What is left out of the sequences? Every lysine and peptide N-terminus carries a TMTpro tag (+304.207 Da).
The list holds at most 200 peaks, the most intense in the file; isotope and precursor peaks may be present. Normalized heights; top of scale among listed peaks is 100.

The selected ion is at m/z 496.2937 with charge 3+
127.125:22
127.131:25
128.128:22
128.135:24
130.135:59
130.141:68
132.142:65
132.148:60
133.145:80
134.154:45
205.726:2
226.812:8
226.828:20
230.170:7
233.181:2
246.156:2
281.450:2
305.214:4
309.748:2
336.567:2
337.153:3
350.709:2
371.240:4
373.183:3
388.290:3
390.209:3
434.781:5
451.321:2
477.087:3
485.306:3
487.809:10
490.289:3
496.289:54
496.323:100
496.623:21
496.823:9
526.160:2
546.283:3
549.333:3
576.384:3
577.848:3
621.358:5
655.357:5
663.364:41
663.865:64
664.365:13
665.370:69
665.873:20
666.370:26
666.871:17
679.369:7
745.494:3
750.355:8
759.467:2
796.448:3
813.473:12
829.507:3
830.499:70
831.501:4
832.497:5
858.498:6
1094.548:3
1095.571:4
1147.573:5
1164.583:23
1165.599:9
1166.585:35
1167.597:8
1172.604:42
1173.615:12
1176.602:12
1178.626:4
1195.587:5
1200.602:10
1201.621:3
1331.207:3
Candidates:
1) KMTQGSAR, good, 90%
Modifications: only the fixed ones
Formula: C50[13C]14H113N15[15N]4O18S
Error: +0.7 ppm
Explained intensity: 44%
Bonds covered: 6 of 7
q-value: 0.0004
Source protein: FxsA protein (Bd3523, Q6MHL8)
Location: 115-122
Species: Bdellovibrio bacteriovorus
Order not shown by the fragments: A7-R8
Peaks accounted for:
m/z 133.15: reporter
m/z 130.14: reporter
m/z 132.14: reporter
m/z 132.15: reporter
m/z 130.14: reporter
m/z 496.29: precursor^3
m/z 134.15: reporter
m/z 127.13: reporter
m/z 128.14: reporter
m/z 128.13: reporter
m/z 127.13: reporter
m/z 496.62: precursor^3+i
m/z 750.36: y7
m/z 621.36: b6^2
m/z 434.78: b2^2
m/z 305.21: cleaved tag
m/z 549.33: b4^2
m/z 485.31: b3^2
m/z 577.85: b5^2
m/z 490.29: precursor-H2O^3
m/z 373.18: y4-NH3
m/z 390.21: y4
m/z 246.16: y2

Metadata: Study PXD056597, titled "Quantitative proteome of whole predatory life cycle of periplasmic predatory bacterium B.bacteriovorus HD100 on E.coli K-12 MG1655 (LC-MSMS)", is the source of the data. The sample was sourced from Bdellovibrio bacteriovorus HD100. Digestion: trypsin. Instrument | Orbitrap Fusion Lumos.